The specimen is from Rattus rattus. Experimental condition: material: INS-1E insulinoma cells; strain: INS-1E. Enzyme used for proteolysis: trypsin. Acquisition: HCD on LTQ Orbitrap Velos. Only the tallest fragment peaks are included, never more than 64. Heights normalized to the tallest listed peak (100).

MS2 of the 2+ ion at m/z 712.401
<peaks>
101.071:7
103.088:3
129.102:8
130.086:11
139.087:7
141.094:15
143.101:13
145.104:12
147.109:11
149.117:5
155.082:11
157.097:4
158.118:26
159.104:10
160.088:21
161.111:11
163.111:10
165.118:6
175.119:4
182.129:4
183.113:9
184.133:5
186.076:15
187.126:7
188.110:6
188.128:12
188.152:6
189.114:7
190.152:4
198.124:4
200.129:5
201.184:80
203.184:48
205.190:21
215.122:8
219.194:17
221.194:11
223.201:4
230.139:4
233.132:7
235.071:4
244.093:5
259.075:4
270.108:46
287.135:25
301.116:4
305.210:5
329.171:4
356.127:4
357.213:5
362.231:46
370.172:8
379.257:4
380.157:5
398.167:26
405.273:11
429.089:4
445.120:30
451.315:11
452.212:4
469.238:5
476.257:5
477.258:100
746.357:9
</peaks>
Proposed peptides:
- (itraq8)-GDPGDQVK(itraq8) (firm, 99%)
PTMs: an iTRAQ 8-plex tag on the N-terminus and an iTRAQ 8-plex tag on K8; Elemental formula: C47[13C]14H102N16[15N]2O20; Explained intensity: 21%; Bond coverage: 4 of 7; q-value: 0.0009; Residues whose order the peaks leave open: P3-D5, Q6-V7
Fragment annotation: 101.071 [immonium Q], 305.210 [tag ion], 362.231 [b1], 451.315 [y1], 477.258 [b2], 746.357 [b5]